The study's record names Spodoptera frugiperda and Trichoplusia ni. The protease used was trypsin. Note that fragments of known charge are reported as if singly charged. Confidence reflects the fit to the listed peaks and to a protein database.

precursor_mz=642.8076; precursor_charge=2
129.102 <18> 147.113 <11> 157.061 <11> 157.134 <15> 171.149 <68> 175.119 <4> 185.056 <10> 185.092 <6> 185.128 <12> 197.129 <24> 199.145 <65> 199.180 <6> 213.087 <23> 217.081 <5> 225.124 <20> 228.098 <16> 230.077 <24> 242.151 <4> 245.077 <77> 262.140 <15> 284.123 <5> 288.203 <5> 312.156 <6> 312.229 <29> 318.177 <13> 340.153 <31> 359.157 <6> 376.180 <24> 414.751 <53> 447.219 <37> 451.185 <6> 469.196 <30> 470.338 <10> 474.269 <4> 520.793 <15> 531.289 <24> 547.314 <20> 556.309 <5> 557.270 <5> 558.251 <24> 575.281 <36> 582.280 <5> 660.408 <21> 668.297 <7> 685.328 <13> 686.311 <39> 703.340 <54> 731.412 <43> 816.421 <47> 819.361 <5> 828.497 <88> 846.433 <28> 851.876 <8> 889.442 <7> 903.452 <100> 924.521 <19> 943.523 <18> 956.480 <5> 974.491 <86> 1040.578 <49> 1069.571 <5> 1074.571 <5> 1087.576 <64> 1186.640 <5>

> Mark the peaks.
| m/z | ion |
|---|---|
| 129.10 | y1-H2O |
| 147.11 | y1 |
| 197.13 | a2 |
| 225.12 | b2 |
| 262.14 | y2 |
| 312.16 | a3 |
| 340.15 | b3 |
| 359.16 | y3-NH3 |
| 376.18 | y3 |
| 447.22 | y4 |
| 451.19 | b4-H2O |
| 469.20 | b4 |
| 557.27 | y5-H2O |
| 558.25 | y5-NH3 |
| 575.28 | y5 |
| 582.28 | b5 |
| 685.33 | y6-H2O |
| 686.31 | y6-NH3 |
| 703.34 | y6 |
| 816.42 | y7 |

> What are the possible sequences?
[-17.0265]-QIDELQQANDK
Match confidence: 0.99

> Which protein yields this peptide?
LOW QUALITY PROTEIN: myosin heavy chain, non-muscle (LOC118264677, A0A9R0E7Q1, Spodoptera frugiperda), residues 1407 to 1417; the same sequence is also encoded elsewhere (other genes: 2).